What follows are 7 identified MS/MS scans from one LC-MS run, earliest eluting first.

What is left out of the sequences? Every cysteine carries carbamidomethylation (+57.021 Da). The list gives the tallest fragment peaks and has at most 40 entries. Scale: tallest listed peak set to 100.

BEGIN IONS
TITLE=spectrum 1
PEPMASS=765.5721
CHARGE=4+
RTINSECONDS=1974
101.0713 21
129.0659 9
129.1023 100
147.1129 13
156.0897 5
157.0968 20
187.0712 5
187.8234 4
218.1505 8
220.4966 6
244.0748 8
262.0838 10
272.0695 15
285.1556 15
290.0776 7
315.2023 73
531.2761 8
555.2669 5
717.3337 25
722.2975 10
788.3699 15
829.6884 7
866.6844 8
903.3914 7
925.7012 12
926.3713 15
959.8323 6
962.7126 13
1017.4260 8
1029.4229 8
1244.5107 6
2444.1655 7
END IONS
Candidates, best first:
1) GVQCEGEEINCHDKQEENDAGETDPAK [90%]
Order taken from the database: G1-V2, C4-I9, N10-N18, G21-E22, T23-D24
Labelled peaks: 101.0713 (immonium Q) | 129.0659 (internal-AG) | 129.1023 (a2) | 147.1129 (y1) | 157.0968 (b2) | 187.0712 (internal-EG) | 218.1505 (y2) | 262.0838 (internal-CE-28) | 272.0695 (internal-CE-18) | 285.1556 (b3) | 290.0776 (internal-CE) | 315.2023 (y3) | 531.2761 (y5) | 717.3337 (y7) | 788.3699 (y8) | 903.3914 (y9) | 925.7012 (y24^3) | 1029.4229 (y18^2)

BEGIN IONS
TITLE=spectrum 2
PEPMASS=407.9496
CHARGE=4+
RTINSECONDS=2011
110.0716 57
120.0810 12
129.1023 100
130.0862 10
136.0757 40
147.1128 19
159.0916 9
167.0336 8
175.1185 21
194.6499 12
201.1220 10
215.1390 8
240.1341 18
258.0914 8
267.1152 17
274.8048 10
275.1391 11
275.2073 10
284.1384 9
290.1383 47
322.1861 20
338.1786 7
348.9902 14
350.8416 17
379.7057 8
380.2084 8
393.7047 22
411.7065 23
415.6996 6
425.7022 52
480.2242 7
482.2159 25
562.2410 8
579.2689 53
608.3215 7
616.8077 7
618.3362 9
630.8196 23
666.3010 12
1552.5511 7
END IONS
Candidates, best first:
1) HKNM[+15.9949]SVHLSPCFR [98%]
Order taken from the database: H1-H7
Labelled peaks: 110.0716 (immonium H) | 120.0810 (immonium F) | 175.1185 (y1) | 201.1220 (internal-LS) | 258.0914 (internal-PC) | 284.1384 (b7^3) | 290.1383 (y4^2) | 322.1861 (y2) | 338.1786 (internal-HLS) | 350.8416 (b9^3) | 425.7022 (b7^2) | 482.2159 (y3) | 562.2410 (y4-17) | 579.2689 (y4) | 666.3010 (y5)

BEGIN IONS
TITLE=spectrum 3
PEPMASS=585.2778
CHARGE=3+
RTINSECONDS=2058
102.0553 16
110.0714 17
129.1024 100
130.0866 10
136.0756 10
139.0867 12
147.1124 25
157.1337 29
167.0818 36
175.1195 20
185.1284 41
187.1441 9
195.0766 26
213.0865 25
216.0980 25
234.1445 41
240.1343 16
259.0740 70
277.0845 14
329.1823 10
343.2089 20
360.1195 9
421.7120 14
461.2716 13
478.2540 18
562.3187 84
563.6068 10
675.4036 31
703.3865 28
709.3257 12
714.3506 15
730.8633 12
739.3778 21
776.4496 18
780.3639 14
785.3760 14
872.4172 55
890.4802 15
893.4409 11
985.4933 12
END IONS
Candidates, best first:
1) EM[+15.9949]TNDEKNTITNLSK [99%]
Order taken from the database: E1-M2, T3-N8, N12-L13
Labelled peaks: 102.0553 (a1) | 129.1024 (y1-18) | 130.0866 (y1-17) | 147.1124 (y1) | 213.0865 (b2-64) | 234.1445 (y2) | 259.0740 (b2-18) | 277.0845 (b2) | 329.1823 (internal-NTI) | 360.1195 (b3-18) | 461.2716 (y4) | 562.3187 (y5) | 675.4036 (y6) | 730.8633 (y13-17^2) | 739.3778 (y13^2) | 776.4496 (y7)

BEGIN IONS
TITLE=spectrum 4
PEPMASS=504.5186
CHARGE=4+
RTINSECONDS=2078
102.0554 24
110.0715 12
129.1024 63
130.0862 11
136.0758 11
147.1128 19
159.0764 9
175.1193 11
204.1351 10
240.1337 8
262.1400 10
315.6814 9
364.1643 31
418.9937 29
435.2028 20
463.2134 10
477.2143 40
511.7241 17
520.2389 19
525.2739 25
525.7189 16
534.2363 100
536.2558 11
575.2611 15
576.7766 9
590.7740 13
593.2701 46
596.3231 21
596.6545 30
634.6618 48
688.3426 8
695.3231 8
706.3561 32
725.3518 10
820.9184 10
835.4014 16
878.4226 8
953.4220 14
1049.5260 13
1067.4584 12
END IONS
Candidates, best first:
1) IDNRPLEKPYIREEDK [90%]
Order taken from the database: D2-K8, P9-E14
Labelled peaks: 102.0554 (immonium E) | 129.1024 (y1-18) | 130.0862 (y1-17) | 136.0758 (immonium Y) | 147.1128 (y1) | 262.1400 (y2) | 634.6618 (y15^3) | 1049.5260 (y8)

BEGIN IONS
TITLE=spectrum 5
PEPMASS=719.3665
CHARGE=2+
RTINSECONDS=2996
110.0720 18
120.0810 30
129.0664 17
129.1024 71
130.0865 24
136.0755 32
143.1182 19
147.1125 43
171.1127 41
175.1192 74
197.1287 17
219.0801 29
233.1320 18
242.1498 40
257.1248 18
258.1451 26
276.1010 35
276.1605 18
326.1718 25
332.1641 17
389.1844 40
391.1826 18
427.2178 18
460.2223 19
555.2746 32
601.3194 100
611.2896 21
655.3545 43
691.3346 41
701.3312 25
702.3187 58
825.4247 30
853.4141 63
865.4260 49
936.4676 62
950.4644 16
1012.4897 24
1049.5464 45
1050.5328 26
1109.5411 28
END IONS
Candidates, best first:
1) IGAM[+15.9949]LAYTPLDEK [99%]
Order taken from the database: I1-G2, Y7-T8, P9-L10, D11-E12
Labelled peaks: 129.0664 (internal-GA) | 129.1024 (y1-18) | 130.0865 (y1-17) | 136.0755 (immonium Y) | 143.1182 (a2) | 147.1125 (y1) | 171.1127 (b2) | 219.0801 (internal-AM[+15.9949]) | 242.1498 (b3) | 258.1451 (y2-18) | 276.1010 (internal-GAM[+15.9949]) | 326.1718 (internal-PLD) | 332.1641 (internal-AM[+15.9949]L) | 389.1844 (b4) | 391.1826 (y3) | 427.2178 (internal-TPLD) | 460.2223 (y8-17^2) | 601.3194 (y5) | 865.4260 (y7) | 936.4676 (y8) | 1049.5464 (y9)

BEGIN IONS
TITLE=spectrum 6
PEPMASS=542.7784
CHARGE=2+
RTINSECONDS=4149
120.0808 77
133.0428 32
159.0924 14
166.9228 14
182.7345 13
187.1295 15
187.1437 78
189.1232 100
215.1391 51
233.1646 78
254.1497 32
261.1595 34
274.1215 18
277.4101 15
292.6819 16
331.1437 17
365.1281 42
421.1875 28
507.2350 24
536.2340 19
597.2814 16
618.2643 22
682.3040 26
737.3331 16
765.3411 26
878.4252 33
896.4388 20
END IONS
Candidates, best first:
1) FLCGFGLTIG [90%]
Order taken from the database: F1-L2, G4-G6, L7-T8, I9-G10
Labelled peaks: 120.0808 (immonium F) | 133.0428 (immonium C(cam)) | 187.1437 (internal-LT-28) | 189.1232 (y2) | 215.1391 (internal-LT) | 233.1646 (a2) | 261.1595 (b2) | 274.1215 (internal-LC) | 331.1437 (internal-LCG) | 365.1281 (internal-CGF) | 421.1875 (b3) | 682.3040 (b6) | 878.4252 (b8-18) | 896.4388 (b8)

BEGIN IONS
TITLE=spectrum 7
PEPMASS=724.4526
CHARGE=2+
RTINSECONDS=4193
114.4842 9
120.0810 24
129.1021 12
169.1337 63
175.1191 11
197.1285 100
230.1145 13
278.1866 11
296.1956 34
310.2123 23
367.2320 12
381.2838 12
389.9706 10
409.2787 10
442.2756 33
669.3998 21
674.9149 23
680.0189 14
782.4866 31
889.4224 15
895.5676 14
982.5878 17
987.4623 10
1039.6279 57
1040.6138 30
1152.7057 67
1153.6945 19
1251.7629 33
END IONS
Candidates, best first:
1) VPVLGSLLNLPGIR [99%]
Order taken from the database: N9-L10, P11-I13
Labelled peaks: 169.1337 (a2) | 175.1191 (y1) | 197.1285 (b2) | 278.1866 (b3-18) | 296.1956 (b3) | 310.2123 (internal-PVL) | 367.2320 (internal-PVLG) | 381.2838 (a4) | 409.2787 (b4) | 442.2756 (y4) | 669.3998 (y6) | 674.9149 (y13^2) | 782.4866 (y7) | 895.5676 (y8) | 982.5878 (y9) | 1039.6279 (y10) | 1152.7057 (y11) | 1251.7629 (y12)

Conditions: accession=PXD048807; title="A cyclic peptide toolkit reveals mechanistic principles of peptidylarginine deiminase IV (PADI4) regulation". The analysed material came from Mus musculus. The sample: strain: E14 mouse embryonic stem cells; material: cell lysate; genotype: stable expression of human PADI4; extract: cyclic peptide pull-down. Digestion: trypsin. Spectra were recorded on Q Exactive using HCD fragmentation.